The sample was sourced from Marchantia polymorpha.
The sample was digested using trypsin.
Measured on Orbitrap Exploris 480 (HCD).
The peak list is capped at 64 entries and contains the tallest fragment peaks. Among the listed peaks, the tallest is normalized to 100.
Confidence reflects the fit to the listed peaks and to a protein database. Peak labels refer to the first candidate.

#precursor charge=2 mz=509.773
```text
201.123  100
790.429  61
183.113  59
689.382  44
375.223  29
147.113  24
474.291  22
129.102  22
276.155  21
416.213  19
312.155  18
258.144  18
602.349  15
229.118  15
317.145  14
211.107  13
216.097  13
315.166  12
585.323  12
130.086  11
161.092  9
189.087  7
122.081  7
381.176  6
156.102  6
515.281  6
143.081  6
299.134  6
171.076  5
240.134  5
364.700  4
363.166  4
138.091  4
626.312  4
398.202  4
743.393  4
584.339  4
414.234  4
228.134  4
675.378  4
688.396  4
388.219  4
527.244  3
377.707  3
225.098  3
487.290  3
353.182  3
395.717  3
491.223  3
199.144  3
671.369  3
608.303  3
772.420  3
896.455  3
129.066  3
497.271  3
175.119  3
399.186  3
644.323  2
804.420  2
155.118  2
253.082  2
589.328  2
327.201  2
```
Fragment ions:
mz,ion
147.113,y1 +K
276.155,y2 +E
375.223,y3 +V
474.291,y4 +V
602.349,y5 +Q
689.382,y6 +S
790.429,y7 +T
395.717,y7^2+
229.118,b2 +EV
644.323,b6
743.393,b7 +V
129.102,y1-H2O
130.086,y1-NH3
258.144,y2-H2O
584.339,y5-H2O
585.323,y5-NH3
671.369,y6-H2O
772.420,y7-H2O
211.107,b2-H2O
312.155,b3-H2O
399.186,b4-H2O
527.244,b5-H2O
626.312,b6-H2O
201.123,a2
161.092,internal TS-CO
171.076,internal TS-H2O
189.087,internal TS
199.144,internal VV
216.097,internal SQ
228.134,internal QV
299.134,internal TSQ-H2O
315.166,internal SQV
317.145,internal TSQ
327.201,internal QVV
414.234,internal SQVV
416.213,internal VTSQ
Best match: EVTSQVVEK (high)
Share of listed intensity explained: 77% | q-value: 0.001 | Protein's organism: Marchantia polymorpha | Neutral mass: 1017.531 Da | Residues whose order the peaks leave open: E1-V2